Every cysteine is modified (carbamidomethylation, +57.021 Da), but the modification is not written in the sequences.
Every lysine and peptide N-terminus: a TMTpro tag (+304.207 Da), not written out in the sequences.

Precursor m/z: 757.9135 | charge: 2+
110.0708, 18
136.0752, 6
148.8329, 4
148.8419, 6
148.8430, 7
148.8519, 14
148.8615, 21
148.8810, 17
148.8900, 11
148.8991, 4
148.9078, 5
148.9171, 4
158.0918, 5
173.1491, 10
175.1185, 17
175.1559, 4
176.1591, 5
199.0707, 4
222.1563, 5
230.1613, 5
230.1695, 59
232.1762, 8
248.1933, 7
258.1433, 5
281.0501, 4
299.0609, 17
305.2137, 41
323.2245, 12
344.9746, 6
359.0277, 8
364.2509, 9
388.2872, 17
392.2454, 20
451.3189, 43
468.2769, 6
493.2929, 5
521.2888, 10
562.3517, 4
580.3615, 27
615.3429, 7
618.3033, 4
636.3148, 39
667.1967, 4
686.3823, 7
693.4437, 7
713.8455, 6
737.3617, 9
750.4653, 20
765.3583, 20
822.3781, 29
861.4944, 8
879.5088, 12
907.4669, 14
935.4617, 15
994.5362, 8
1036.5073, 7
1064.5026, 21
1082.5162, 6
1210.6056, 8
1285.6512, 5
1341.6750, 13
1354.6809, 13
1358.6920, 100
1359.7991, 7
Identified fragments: 451.3189: y1 | 580.3615: y2 | 693.4437: y3 | 750.4653: y4 | 879.5088: y5 | 994.5362: y6 | 392.2454: b1 | 521.2888: b2 | 636.3148: b3 | 765.3583: b4 | 822.3781: b5 | 935.4617: b6 | 1064.5026: b7 | 562.3517: y2-H2O | 861.4944: y5-H2O | 618.3033: b3-H2O | 364.2509: a1 | 493.2929: a2 | 737.3617: a4 | 907.4669: a6 | 1036.5073: a7 | 305.2137: whole tag
Best candidate: SEDEGIEK, probability 0.50 / SEDEGLEK, probability 0.50

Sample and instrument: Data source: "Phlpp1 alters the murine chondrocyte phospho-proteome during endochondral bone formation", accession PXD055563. Taxonomy: Mus musculus. Sample conditions: material: chondrocytes; extract: total protein (unenriched); fraction: 11. Proteins were cut into peptides with trypsin. The mass spectrometer used for acquisition was Orbitrap Fusion Lumos.